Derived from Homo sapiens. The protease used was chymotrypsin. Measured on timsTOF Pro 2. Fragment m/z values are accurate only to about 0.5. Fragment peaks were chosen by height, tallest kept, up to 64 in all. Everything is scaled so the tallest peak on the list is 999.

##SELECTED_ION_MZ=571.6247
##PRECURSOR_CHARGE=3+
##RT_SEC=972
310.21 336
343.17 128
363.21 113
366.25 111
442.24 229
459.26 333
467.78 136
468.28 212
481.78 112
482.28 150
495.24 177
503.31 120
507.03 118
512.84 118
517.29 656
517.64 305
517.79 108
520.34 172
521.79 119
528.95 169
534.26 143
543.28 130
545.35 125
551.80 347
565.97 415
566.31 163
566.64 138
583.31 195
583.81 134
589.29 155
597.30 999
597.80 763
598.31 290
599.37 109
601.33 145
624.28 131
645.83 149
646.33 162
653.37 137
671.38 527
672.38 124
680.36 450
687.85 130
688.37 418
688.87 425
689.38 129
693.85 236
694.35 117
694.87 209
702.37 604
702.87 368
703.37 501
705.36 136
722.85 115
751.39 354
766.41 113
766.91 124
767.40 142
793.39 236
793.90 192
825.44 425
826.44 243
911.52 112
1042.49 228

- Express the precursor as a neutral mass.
  1711.852 Da, which is the difference m/z − 1.00728 multiplied by 3.

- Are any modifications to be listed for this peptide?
  Yes (carbamidomethylation on C11).

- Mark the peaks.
  y_2 = 310.21, y_4 = 520.34, y_5 = 680.36, y_6 = 751.39, y_9 = 1042.49, y_9 2+ = 521.79, b_6 = 671.38, b_8 = 825.44, b_9 2+ = 481.78, b_10 2+ = 517.29, b_11 2+ = 597.30, b_12 2+ = 645.83, b_13 2+ = 702.37, b_14 2+ = 766.41, y_4-NH3 = 503.31, b_6-H2O = 653.37, prec-H2O 3+ = 565.97, b_6 isotope = 672.38, b_8 isotope = 826.44

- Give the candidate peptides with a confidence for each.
  KPNMVTPGHAC[Carbamidomethyl]PIKY, near certain, 99%

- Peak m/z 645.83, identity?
  At m/z 645.83: b_12 2+, corresponding to the first 12 residues (KPNMVTPGHACP), charge 2+.

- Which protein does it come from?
  Fructose-bisphosphate aldolase C (ALDOC, P09972), residues 230 to 244.